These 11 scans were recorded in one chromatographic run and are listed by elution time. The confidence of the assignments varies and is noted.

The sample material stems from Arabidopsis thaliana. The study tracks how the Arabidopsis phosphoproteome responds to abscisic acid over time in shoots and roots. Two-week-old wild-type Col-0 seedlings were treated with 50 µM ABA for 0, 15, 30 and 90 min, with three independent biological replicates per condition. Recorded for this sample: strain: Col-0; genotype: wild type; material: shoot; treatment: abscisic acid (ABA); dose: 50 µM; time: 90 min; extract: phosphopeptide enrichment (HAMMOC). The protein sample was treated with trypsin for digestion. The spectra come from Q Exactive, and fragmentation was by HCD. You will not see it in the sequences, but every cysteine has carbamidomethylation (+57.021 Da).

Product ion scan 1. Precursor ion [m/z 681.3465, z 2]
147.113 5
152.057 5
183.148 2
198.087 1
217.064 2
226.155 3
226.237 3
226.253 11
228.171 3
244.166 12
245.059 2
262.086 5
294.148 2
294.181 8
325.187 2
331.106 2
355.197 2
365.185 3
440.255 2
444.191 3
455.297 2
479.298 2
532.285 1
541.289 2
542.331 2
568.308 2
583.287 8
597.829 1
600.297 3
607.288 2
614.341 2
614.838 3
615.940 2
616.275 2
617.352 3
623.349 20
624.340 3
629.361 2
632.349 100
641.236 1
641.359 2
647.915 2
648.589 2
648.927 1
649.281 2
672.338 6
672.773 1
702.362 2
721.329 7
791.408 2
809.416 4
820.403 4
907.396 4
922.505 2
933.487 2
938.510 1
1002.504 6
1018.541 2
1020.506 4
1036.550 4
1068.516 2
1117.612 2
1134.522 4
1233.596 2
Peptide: KVNLSSS(ph)SGKFK (low) / KVNLSSSS(ph)GKFK (low) / KVNLSS(ph)SSGKFK (very low)
These differ only in where the modification sits.
Peaks accounted for (first sequence):
147.113 y1
228.171 b2
294.181 y2
325.187 b3-NH3
455.297 b4
479.298 y4
542.331 b5
568.308 y11-H3PO4(2+)
629.361 b6
672.338 prec-H2O(2+)
809.416 y8-H3PO4
907.396 y8
922.505 y9-H3PO4
1036.550 y10-H3PO4
1068.516 b10
1134.522 y10
1233.596 y11

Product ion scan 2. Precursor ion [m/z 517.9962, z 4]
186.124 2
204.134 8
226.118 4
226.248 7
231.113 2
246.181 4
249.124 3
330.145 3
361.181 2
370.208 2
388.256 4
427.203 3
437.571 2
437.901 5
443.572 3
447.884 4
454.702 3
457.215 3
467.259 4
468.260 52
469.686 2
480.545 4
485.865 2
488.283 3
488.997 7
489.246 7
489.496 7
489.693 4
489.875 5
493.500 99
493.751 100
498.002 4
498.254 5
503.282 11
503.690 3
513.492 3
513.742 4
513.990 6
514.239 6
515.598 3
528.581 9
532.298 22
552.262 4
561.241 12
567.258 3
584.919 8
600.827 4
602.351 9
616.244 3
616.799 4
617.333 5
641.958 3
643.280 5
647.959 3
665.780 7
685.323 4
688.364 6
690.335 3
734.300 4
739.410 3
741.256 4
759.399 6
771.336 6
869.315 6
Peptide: SRNS(ph)SEQHPQVHVDALGK (low) / S(ph)RNSSEQHPQVHVDALGK (very low) / SRNSS(ph)EQHPQVHVDALGK (very low)
These differ only in where the modification sits.
Peaks accounted for (first sequence):
186.124 y2-H2O
204.134 y2
226.118 internal PQ
370.208 y7(2+)
388.256 y4
427.203 b4-H3PO4
443.572 y12(3+)
454.702 b8-H3PO4(2+)
489.875 b12(3+)
493.500 prec-H3PO4(4+)
493.751 prec-H3PO4(4+)+i
503.282 y5
503.690 b8(2+)
513.492 prec-H2O(4+)
513.742 prec-NH3(4+)
513.990 prec-NH3(4+)+i
514.239 b5-H3PO4
515.598 y14(3+)
532.298 y10(2+)
561.241 b14(3+)
567.258 b10-H3PO4(2+)
584.919 b15(3+)
600.827 y11(2+)
602.351 y6
616.244 b10(2+)
643.280 b6-H3PO4
665.780 b11(2+)
685.323 b12-H3PO4(2+)
739.410 y7
741.256 b6
771.336 b7-H3PO4
869.315 b7

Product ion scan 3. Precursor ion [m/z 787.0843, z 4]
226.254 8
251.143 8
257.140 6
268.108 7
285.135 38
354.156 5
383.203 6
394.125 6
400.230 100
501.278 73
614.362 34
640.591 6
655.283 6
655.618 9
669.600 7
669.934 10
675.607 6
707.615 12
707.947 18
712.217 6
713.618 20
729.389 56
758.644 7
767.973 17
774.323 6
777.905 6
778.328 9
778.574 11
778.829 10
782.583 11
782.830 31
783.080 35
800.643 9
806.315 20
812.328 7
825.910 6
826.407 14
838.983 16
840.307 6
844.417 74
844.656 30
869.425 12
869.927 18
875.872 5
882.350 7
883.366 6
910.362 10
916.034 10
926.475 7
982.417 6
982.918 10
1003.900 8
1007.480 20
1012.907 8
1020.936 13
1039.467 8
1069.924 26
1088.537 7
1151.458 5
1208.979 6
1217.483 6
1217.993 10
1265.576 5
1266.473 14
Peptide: FHS(ph)MEKPQFDHQNSSGSNYDDLTPQR (fairly high)
Precursor mass error: +1.5 ppm
Bond coverage: 11 of 25
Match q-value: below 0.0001
Peaks accounted for:
251.143 y4(2+)
257.140 a2
285.135 b2
354.156 b3-H3PO4
383.203 y3-NH3
394.125 internal YDD
400.230 y3
501.278 y4
614.362 y5
675.607 b17(3+)
712.217 b5
713.618 b18(3+)
729.389 y6
767.973 b19(3+)
782.583 prec-H2O(4+)
782.830 prec-NH3(4+)
783.080 prec-NH3(4+)+i
806.315 b20(3+)
826.407 y7-H2O
840.307 b6
844.417 y7
844.656 b21(3+)
882.350 b22(3+)
916.034 b23(3+)
1003.900 b17-H2O(2+)
1007.480 y8
1012.907 b17(2+)
1020.936 b18-H3PO4(2+)
1069.924 b18(2+)
1151.458 b19(2+)
1208.979 b20(2+)
1217.483 b21-H3PO4(2+)
1217.993 b21-H3PO4(2+)+i
1265.576 y11
1266.473 b21(2+)

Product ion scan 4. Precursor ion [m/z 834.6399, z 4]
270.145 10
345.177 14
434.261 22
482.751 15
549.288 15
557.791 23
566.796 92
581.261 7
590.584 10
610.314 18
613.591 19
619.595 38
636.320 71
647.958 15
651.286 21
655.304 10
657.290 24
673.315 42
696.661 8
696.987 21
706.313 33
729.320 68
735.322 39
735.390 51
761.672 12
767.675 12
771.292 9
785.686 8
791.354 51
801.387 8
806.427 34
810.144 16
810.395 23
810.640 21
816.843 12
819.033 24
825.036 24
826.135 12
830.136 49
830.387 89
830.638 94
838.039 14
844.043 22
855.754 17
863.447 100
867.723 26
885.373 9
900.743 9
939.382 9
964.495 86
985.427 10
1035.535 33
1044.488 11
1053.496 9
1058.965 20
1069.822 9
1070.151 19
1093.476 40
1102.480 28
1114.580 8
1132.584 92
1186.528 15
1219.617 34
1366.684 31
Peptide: KTDGS(ph)TTPAYAHGQHHSIFSPATGAVSDSSLK (low) / KTDGSTT(ph)PAYAHGQHHSIFSPATGAVSDSSLK (very low) / KTDGST(ph)TPAYAHGQHHSIFSPATGAVSDSSLK (very low)
These differ only in where the modification sits.
Source protein: Phosphoenolpyruvate carboxykinase (ATP) 1 (PCK1, Q9T074)
Species: Arabidopsis thaliana
Peaks accounted for (first sequence):
270.145 internal TPA
345.177 b3
434.261 y4
482.751 y10(2+)
549.288 y5
557.791 y12-H2O(2+)
566.796 y12(2+)
590.584 b16(3+)
610.314 y13(2+)
619.595 b17(3+)
636.320 y6
657.290 b18(3+)
673.315 b7-H3PO4
706.313 b19(3+)
735.322 b20(3+)
735.390 y7
767.675 b21(3+)
771.292 b7
791.354 b22(3+)
806.427 y8
810.144 prec-H3PO4(4+)
810.395 prec-H3PO4(4+)+i
810.640 prec-H3PO4(4+)+2i
816.843 b15(2+)
825.036 b23(3+)
830.136 prec-H2O(4+)
830.387 prec-NH3(4+)
830.638 prec-NH3(4+)+i
844.043 b24(3+)
855.754 y25(3+)
863.447 y9
867.723 b25(3+)
885.373 b16(2+)
900.743 b26(3+)
939.382 b9
964.495 y10
985.427 b18(2+)
1035.535 y11
1053.496 b20-H3PO4(2+)
1058.965 b19(2+)
1069.822 y31(3+)
1070.151 y31(3+)+i
1093.476 b20-H2O(2+)
1102.480 b20(2+)
1114.580 y12-H2O
1132.584 y12
1186.528 b22(2+)
1219.617 y13
1366.684 y14

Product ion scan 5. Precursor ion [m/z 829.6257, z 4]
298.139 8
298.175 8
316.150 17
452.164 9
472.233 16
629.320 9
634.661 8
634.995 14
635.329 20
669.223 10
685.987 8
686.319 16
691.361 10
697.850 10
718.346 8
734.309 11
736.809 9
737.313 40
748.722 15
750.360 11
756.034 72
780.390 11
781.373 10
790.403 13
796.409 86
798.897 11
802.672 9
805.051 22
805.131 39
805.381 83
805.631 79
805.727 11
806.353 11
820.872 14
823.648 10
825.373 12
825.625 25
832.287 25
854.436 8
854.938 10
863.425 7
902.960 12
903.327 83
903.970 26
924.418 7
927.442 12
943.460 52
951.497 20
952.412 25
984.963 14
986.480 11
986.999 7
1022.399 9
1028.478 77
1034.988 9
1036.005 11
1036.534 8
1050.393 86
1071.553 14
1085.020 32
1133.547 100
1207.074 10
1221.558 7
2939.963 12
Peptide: RS(ph)ESEYAFPISDEQTTHWKPQQQASER (low) / RSES(ph)EYAFPISDEQTTHWKPQQQASER (low)
These differ only in where the modification sits.
Peaks accounted for (first sequence):
298.139 internal ISD-H2O
298.175 internal PIS
316.150 internal ISD
452.164 b7(2+)
472.233 y8(2+)
629.320 y10(2+)
669.223 b5
685.987 y17(3+)
686.319 y17(3+)+i
697.850 y11(2+)
718.346 y6
734.309 b6-H3PO4
756.034 y19(3+)
798.897 y13(2+)
805.051 y20(3+)
805.131 prec-H3PO4(4+)
805.381 prec-H3PO4(4+)+i
805.631 prec-H3PO4(4+)+2i
825.373 prec-NH3(4+)
825.625 prec-NH3(4+)+i
832.287 b6
903.327 b7
927.442 y15(2+)
943.460 y8
952.412 b8-H3PO4
984.963 y16(2+)
1022.399 a8
1028.478 y17(2+)
1050.393 b8
1071.553 y9
1085.020 y18(2+)
1133.547 y19(2+)
1207.074 y20(2+)

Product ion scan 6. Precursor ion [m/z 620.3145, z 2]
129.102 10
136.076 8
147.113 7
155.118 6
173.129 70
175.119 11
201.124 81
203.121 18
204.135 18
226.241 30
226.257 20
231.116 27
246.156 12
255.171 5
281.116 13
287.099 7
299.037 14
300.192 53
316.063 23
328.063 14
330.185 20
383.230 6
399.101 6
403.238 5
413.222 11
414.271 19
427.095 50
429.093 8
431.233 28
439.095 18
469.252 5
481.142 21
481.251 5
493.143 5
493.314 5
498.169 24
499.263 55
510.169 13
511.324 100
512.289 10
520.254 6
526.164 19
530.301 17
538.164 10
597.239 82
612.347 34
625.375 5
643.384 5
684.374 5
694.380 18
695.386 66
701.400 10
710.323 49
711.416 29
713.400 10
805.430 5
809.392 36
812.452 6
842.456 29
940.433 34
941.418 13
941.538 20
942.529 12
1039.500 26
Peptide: TVVMVLPSS(ph)AR (medium) / TVVMVLPS(ph)SAR (very low)
These differ only in where the modification sits.
Peaks accounted for (first sequence):
173.129 a2
175.119 y1
201.124 b2
203.121 internal VM-CO
231.116 internal VM
246.156 y2
300.192 b3
330.185 internal VVM
403.238 a4
413.222 b4-H2O
431.233 b4
499.263 y5-H3PO4
512.289 b5-H2O
520.254 y9(2+)
530.301 b5
597.239 y5
612.347 y6-H3PO4
625.375 b6-H2O
643.384 b6
710.323 y6
711.416 y7-H3PO4
809.392 y7
842.456 y8-H3PO4
940.433 y8
1039.500 y9

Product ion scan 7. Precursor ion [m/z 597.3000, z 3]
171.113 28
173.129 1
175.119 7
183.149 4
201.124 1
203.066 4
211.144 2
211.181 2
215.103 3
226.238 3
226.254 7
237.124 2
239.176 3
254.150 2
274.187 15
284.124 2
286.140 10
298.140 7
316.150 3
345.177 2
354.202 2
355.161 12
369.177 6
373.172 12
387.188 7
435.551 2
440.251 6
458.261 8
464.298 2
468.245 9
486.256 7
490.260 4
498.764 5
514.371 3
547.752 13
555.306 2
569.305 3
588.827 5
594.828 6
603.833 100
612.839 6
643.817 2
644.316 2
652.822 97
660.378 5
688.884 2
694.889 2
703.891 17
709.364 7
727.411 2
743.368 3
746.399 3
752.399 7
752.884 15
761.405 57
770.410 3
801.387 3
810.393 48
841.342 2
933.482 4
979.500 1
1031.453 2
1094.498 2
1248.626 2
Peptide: AVDSLPLPRPSS(ph)SEVR (low) / AVDSLPLPRPS(ph)SSEVR (very low)
These differ only in where the modification sits.
Peaks accounted for (first sequence):
171.113 b2
173.129 internal SL-CO
175.119 y1
183.149 internal LP-CO
201.124 internal SL
203.066 internal DS
211.144 internal LP
215.103 internal VD
237.124 y4-NH3(2+)
274.187 y2
286.140 b3
298.140 internal DSL-H2O
316.150 internal DSL
345.177 a4
355.161 b4-H2O
373.172 b4
458.261 a5
464.298 internal PLPR
468.245 b5-H2O
486.256 b5
490.260 y4
498.764 y9-H3PO4(2+)
547.752 y9(2+)
555.306 y10-H3PO4(2+)
603.833 y11-H3PO4(2+)
643.817 y11-H2O(2+)
644.316 y11-H2O(2+)+i
652.822 y11(2+)
660.378 y12-H3PO4(2+)
703.891 y13-H3PO4(2+)
709.364 y12(2+)
743.368 y7-H3PO4
752.884 y13(2+)
761.405 y14-H3PO4(2+)
801.387 y14-H2O(2+)
810.393 y14(2+)
841.342 y7
1094.498 y9

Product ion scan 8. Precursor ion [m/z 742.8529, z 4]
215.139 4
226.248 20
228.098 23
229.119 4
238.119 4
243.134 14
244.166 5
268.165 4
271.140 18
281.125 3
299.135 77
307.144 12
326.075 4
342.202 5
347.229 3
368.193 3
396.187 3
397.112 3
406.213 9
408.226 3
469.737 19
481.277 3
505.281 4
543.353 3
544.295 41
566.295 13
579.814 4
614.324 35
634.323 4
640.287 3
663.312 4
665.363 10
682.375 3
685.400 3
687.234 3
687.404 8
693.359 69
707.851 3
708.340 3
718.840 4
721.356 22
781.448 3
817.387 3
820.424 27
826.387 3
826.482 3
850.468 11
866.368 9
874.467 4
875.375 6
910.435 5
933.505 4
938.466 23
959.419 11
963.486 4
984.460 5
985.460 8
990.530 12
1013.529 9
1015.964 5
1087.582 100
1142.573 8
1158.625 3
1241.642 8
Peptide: HS(ph)IAGSSVRDDESLAGSPALPSYM(ox)VPTK (very low) / HSIAGSSVRDDES(ph)LAGSPALPSYM(ox)VPTK (very low) / HSIAGS(ph)SVRDDESLAGSPALPSYM(ox)VPTK (very low) / HSIAGSS(ph)VRDDESLAGSPALPSYM(ox)VPTK (very low)
These differ only in where the modification sits.
Peaks accounted for (first sequence):
469.737 y8(2+)
718.840 b14-H3PO4(2+)
721.356 b8-H3PO4
826.387 b17-H3PO4(2+)
866.368 b17-H2O(2+)
874.467 y8-CH4SO
875.375 b17(2+)
910.435 b19-H3PO4(2+)
938.466 y8
959.419 b19(2+)
1015.964 b20(2+)

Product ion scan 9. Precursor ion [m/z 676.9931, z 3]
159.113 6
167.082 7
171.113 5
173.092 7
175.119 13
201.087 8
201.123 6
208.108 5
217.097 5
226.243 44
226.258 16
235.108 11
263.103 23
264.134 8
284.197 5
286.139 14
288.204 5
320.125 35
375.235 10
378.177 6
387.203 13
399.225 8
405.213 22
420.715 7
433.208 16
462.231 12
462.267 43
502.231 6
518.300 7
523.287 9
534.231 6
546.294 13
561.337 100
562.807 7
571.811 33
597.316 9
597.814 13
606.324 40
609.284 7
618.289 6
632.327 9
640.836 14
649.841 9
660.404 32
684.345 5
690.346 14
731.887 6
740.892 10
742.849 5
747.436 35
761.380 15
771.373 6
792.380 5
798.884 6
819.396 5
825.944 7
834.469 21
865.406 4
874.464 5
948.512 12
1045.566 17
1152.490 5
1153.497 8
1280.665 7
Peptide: FDGLLSSS(ph)PPNSSVVSSLR (fairly high)
Precursor mass error: +0.5 ppm
Bond coverage: 15 of 18
Peaks accounted for:
171.113 internal GL
175.119 y1
201.123 internal LS
235.108 a2
263.103 b2
284.197 internal GLL
286.139 internal DGL
288.204 y2
320.125 b3
375.235 y3
399.225 internal DGLL
405.213 a4
433.208 b4
462.267 y4
518.300 a5
523.287 y10(2+)
546.294 b5
561.337 y5
562.807 y11-H2O(2+)
571.811 y11(2+)
606.324 y12-H3PO4(2+)
649.841 y13-H3PO4(2+)
660.404 y6
747.436 y7
798.884 y15(2+)
834.469 y8
948.512 y9
1045.566 y10

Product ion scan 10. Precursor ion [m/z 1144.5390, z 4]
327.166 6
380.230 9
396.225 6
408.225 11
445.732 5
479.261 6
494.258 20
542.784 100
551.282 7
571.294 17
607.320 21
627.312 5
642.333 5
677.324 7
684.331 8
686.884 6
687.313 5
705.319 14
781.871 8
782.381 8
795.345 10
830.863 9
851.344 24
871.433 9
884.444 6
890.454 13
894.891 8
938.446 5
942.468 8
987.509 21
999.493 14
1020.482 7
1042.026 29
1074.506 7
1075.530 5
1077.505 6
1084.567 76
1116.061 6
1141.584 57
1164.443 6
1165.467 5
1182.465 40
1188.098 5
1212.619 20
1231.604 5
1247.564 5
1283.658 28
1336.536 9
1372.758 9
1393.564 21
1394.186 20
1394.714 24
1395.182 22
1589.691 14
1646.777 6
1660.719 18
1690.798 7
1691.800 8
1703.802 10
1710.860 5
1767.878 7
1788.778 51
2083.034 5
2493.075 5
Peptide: no reliable match

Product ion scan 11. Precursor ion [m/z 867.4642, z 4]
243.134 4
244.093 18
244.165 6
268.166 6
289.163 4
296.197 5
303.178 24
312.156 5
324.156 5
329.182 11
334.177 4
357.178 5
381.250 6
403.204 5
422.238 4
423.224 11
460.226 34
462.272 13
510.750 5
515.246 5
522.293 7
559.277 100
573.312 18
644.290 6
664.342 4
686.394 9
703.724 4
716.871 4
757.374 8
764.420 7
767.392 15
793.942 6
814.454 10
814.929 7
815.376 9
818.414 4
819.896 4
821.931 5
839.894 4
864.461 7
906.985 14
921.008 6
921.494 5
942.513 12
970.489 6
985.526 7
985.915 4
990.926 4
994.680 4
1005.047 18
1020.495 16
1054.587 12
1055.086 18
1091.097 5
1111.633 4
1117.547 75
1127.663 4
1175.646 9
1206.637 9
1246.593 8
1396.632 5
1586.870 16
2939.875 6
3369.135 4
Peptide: VAPIPPS(ph)PVKVPQPVPEPVVLEPPQMFVDQR (fairly high)
Precursor mass error: +4.1 ppm
Bond coverage: 11 of 30
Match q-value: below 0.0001
Peaks accounted for:
243.134 internal LE
244.093 internal DQ
268.166 b3
296.197 internal PVV
303.178 y2
324.156 internal PEP
381.250 b4
422.238 internal VPQP
423.224 internal PVPE
510.750 y8(2+)
522.293 internal PEPVV
559.277 y9(2+)
664.342 y5
793.942 b15(2+)
906.985 b17(2+)
1005.047 b19(2+)
1020.495 y8
1054.587 b20(2+)
1055.086 b20(2+)+i
1117.547 y9
1175.646 b22(2+)
1246.593 y10
1586.870 b15